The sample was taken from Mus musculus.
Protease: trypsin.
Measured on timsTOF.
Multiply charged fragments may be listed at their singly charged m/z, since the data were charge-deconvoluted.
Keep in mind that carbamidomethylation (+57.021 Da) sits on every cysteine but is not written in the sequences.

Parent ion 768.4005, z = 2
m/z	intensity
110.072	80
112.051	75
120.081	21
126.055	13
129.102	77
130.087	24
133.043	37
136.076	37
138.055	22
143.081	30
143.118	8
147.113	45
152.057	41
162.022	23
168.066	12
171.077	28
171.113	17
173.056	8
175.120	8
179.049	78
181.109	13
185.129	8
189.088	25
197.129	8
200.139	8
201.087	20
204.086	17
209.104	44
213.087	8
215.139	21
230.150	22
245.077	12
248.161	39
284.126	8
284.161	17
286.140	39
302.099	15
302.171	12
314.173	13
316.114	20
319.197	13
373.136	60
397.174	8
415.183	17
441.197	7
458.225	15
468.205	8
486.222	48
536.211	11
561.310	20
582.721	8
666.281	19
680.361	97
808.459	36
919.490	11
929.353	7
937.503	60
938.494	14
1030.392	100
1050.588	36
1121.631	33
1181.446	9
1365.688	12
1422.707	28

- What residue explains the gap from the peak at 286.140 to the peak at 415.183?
  A gap of 129.043 fits glutamate (E), residue mass 129.043.

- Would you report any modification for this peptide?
  None.

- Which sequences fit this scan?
  1. IGDEAIEKPTYATK [99%]

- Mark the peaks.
  y1-H2O at 129.102, y1-NH3 at 130.087, Imm-Y at 136.076, a2 at 143.118, y1 at 147.113, b2 at 171.113, y2-H2O at 230.150, y2 at 248.161, b3 at 286.140, internal GDE at 302.099, y3-NH3 at 302.171, internal EAI at 314.173, internal DEA at 316.114, y3 at 319.197, internal GDEA at 373.136, b4-H2O at 397.174, b4 at 415.183, a5 at 458.225, b5-H2O at 468.205, b5 at 486.222, y10++ at 561.310, y6 at 680.361, y7 at 808.459, y8-H2O at 919.490, y8 at 937.503, y9 at 1050.588, y10 at 1121.631, y12 at 1365.688, y13 at 1422.707

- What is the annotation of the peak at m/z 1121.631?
  m/z 1121.631 is labelled y10, which refers to the last 10 residues (AIEKPTYATK), charge 1+.

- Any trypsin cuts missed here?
  None.